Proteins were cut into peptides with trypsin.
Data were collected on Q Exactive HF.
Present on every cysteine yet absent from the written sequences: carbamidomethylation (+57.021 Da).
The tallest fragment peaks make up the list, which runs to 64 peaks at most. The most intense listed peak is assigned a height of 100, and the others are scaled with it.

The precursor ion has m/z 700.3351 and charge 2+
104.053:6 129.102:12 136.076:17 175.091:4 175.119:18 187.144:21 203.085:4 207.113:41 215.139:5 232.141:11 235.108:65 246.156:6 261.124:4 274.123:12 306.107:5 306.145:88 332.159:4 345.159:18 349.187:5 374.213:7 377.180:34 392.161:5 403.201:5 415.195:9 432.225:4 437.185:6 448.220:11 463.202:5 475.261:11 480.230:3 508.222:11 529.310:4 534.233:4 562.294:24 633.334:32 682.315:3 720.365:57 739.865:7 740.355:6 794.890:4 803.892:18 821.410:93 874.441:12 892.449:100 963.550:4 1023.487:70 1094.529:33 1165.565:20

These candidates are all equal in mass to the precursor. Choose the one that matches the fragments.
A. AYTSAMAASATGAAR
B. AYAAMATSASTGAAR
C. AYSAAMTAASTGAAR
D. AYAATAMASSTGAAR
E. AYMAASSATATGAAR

B fits best.

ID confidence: confident, 99%
Assignments: 104.053 = Imm-M, 136.076 = Imm-Y, 175.091 = internal AM-CO, 175.119 = y1, 203.085 = internal AM, 207.113 = a2, 235.108 = b2, 246.156 = y2, 274.123 = internal AAM, 306.145 = b3, 345.159 = internal AAMA, 349.187 = a4, 374.213 = y4, 377.180 = b4, 437.185 = internal YAAM, 475.261 = y5, 480.230 = a5, 508.222 = b5, 562.294 = y6, 633.334 = y7, 720.365 = y8, 821.410 = y9, 874.441 = y10-H2O, 892.449 = y10, 1023.487 = y11, 1094.529 = y12, 1165.565 = y13